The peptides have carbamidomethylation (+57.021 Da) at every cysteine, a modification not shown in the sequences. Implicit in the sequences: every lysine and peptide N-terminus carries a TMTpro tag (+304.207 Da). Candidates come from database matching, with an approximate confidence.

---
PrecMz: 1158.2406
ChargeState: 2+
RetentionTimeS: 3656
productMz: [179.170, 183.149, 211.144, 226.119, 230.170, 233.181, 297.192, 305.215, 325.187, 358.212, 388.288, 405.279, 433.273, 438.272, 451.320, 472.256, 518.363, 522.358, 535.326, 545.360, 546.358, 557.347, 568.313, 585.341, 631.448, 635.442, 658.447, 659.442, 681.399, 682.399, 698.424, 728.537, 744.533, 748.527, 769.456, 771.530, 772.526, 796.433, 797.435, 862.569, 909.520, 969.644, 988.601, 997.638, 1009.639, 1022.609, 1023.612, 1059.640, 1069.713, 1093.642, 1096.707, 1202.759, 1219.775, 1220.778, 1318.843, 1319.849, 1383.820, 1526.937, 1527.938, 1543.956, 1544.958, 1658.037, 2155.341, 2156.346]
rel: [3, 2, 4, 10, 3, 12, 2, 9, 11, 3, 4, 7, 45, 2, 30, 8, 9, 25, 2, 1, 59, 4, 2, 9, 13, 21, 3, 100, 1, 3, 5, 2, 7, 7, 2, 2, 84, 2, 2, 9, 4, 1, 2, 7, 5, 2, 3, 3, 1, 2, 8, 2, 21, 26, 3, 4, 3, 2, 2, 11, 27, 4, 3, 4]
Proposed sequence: QLIIPQVPLFNILAK - almost certain
Calculated mass: 2314.4638 Da | Error: +1.2 ppm | Taxon: Homo sapiens
Annotation: {"y1": 451.320, "y2": 522.358, "y3": 635.442, "y4": 748.527, "y5": 862.569, "y6": 1009.639, "y8": 1219.775, "y9": 1318.843, "y11": 1543.956, "b1": 433.273, "b2": 546.358, "b3": 659.442, "b4": 772.526, "b6": 997.638, "b7": 1096.707, "y8-NH3": 1202.759, "y11-NH3": 1526.937, "a1": 405.279, "a2": 518.363, "a3": 631.448, "a4": 744.533, "a6": 969.644, "int. IP-CO": 183.149, "int. IP": 211.144, "int. PQ": 226.119, "int. PQV": 325.187, "int. PLF": 358.212, "int. IPQV": 438.272, "int. PLFN": 472.256, "int. PQVPL": 535.326, "int. PLFNI": 585.341, "int. PLFNIL": 698.424, "intact tag": 305.215, "y8 iso1": 1220.778, "y9 iso1": 1319.849, "y11-NH3 iso1": 1527.938}

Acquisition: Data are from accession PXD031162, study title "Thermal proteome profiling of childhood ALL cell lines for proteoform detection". This one is from Homo sapiens. Sample conditions: material: cells; health: childhood B cell precursor acute lymphoblastic leukemia; extract: soluble protein after heat treatment; fraction: 56. The proteins underwent trypsin digestion. Which instrument and fragmentation? Q Exactive HF and HCD.